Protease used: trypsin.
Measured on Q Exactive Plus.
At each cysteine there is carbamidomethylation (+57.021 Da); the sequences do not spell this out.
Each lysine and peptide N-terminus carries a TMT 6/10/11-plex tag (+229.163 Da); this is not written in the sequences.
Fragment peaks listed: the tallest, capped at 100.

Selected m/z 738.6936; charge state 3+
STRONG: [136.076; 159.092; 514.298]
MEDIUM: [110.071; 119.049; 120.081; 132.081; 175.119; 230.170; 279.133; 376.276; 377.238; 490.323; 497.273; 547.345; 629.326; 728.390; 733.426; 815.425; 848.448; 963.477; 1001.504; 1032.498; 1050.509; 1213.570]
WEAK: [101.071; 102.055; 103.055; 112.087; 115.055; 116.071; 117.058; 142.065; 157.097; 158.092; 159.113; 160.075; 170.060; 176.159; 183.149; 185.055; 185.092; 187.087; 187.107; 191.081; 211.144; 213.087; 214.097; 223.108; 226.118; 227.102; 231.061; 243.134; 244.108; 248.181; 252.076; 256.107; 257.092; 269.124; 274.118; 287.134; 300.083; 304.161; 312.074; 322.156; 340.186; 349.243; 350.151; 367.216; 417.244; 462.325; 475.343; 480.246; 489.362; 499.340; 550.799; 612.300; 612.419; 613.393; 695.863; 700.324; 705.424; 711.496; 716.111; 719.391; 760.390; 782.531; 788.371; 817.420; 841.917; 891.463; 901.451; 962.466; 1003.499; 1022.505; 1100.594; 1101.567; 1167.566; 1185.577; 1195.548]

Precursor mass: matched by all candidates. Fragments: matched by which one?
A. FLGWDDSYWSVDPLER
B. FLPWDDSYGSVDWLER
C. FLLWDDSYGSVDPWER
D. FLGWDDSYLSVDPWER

A, that is, FLGWDDSYWSVDPLER.

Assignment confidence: 99%
Annotated peaks:
y1 175.12
y2 304.16
y3 417.24
y4 514.30
y5 629.33
y6 728.39
y7 815.43
y8 1001.50
b1 377.24
b2 490.32
b3 547.35
b4 733.43
b5 848.45
b6 963.48
b7 1050.51
b8 1213.57
y1-17 158.09
y2-17 287.13
y4-17 497.27
y5-17 612.30
b7-18 1032.50
a1 349.24
a2 462.33
a4 705.42
a8 1185.58
int(SV-28) 159.11
int(PL-28) 183.15
int(DP-28) 185.09
int(SV) 187.11
int(PL) 211.14
int(DP) 213.09
int(DD) 231.06
int(LE) 243.13
int(GW) 244.11
int(WS-18) 256.11
int(WS) 274.12
int(YW-28) 322.16
int(PLE) 340.19
int(YW) 350.15
immonium E 102.06
immonium R-17 112.09
immonium F 120.08
immonium Y 136.08
immonium W 159.09
whole tag 230.17